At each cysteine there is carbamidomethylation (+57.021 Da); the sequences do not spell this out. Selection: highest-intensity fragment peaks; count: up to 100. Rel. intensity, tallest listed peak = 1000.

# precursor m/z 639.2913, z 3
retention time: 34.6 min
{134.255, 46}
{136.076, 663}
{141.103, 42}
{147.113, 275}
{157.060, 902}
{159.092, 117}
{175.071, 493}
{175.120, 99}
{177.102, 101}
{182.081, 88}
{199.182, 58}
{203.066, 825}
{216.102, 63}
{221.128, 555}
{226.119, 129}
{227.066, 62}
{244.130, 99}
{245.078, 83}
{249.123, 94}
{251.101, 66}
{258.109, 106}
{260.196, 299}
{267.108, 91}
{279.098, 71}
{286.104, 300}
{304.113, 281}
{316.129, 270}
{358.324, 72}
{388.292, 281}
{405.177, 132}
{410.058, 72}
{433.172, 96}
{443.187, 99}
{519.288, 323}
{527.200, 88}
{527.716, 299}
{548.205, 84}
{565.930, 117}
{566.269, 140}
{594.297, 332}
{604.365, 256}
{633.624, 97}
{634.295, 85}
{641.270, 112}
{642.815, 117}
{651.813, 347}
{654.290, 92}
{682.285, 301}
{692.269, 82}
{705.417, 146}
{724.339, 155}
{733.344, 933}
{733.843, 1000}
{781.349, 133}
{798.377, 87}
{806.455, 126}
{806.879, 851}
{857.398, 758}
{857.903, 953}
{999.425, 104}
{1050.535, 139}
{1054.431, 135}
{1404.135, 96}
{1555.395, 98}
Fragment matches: 147.11 [y1 +K], 260.20 [y2 +L], 388.29 [y3 +K], 604.37 [y5 +TD], 705.42 [y6 +T], 806.46 [y7 +T], 1050.54 [y9 +ED], 594.30 [y10²⁺ +H], 651.81 [y11²⁺ +D], 733.34 [y12²⁺ +Y], 806.88 [y13²⁺ +F], 857.40 [y14²⁺ +T], 203.07 [b2 +SD], 304.11 [b3 +T], 724.34 [y12-H2O²⁺], 286.10 [b3-H2O], 433.17 [b4-H2O], 175.07 [a2], 221.13 [TF-CO internal], 227.07 [ED-H2O internal], 244.13 [DK internal], 245.08 [ED internal], 249.12 [TF internal], 251.10 [YD-CO internal], 267.11 [HE internal], 279.10 [YD internal], 136.08 [imm(Y)], 733.84 [y12²⁺+i], 857.90 [y14²⁺+i]
Possible sequences: {"SDTFYDHEDTTTDKLK": "99%"}
Mods: none | Molecular formula: C82H122N20O33 | Monoisotopic mass: 1914.8483 Da | Matched intensity: 68% | From protein: Dystroglycan 1 (DAG1, Q14118) | Position in protein: 520-535 | Species: Homo sapiens | Order not fixed by the main ion series: S1-D2, E8-D9, T12-D13

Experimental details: The sample originates from Homo sapiens. Conditions of this sample: material: peripheral blood mononuclear cell nuclear extract; treatment: none (nuclear proteome); extract: nuclear extract, FASP digest; method: label-free, SAX fractionation; fraction: SAX pH 4. Dissociation method: HCD.